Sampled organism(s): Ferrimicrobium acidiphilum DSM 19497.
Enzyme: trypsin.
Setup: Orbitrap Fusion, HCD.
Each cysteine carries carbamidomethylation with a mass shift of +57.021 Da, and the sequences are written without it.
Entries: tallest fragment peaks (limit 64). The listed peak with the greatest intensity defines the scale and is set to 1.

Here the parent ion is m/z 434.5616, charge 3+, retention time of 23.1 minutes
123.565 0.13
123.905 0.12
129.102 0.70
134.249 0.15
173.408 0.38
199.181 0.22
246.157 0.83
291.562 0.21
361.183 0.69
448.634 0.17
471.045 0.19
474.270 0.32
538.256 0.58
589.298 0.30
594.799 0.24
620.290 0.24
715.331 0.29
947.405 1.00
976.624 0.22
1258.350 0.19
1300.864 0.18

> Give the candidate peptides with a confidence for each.
ILKNEDDIDAR
Probability: 99%
Other contenders: none close

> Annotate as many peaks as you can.
246.157 [y2]; 361.183 [y3]; 474.270 [y4]; 589.298 [y5]; 947.405 [y8]; 538.256 [y9(2+)]; 594.799 [y10(2+)]; 199.181 [a2]

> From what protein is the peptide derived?
Transketolase (tkt3, A0A0D8FUT9), residues 552 to 562.

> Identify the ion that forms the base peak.
The peak at m/z 947.405 is assigned to y8, which represents the last 8 residues (NEDDIDAR), charge 1+.

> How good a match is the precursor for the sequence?
Computed m/z 434.5614, giving +0.5 ppm error.